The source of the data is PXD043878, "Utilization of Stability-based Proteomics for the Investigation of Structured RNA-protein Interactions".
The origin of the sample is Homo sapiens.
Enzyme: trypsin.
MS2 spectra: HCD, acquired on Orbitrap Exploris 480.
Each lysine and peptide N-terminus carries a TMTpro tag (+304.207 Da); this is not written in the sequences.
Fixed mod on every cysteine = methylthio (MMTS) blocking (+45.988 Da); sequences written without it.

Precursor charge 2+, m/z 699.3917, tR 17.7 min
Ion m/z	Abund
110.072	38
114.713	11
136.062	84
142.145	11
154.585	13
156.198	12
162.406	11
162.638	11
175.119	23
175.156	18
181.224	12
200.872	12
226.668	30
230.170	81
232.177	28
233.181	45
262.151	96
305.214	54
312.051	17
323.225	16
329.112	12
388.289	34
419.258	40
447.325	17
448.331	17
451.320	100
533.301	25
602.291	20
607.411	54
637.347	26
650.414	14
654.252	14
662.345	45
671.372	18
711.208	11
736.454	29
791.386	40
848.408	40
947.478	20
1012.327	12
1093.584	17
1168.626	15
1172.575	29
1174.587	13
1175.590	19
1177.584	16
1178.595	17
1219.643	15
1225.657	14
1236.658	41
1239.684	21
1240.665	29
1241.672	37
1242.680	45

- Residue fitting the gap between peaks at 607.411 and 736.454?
  With a residue mass of 129.043, glutamate (E) matches the gap of 129.043.

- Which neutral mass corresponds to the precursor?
  1396.769 Da, which is the difference m/z − 1.00728 multiplied by 2.

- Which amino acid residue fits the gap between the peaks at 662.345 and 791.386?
  The residue mass of glutamate (E) is 129.043, which matches the gap of 129.041.

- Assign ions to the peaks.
  y1 = 451.320, y3 = 607.411, y4 = 736.454, b1 = 419.258, b2 = 533.301, b3 = 662.345, b4 = 791.386, b5 = 848.408, b6 = 947.478, whole tag = 305.214

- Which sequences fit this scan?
  NNEEGVK
Confidence: 99%
Other candidates: none

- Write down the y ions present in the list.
  y1, y3 and y4.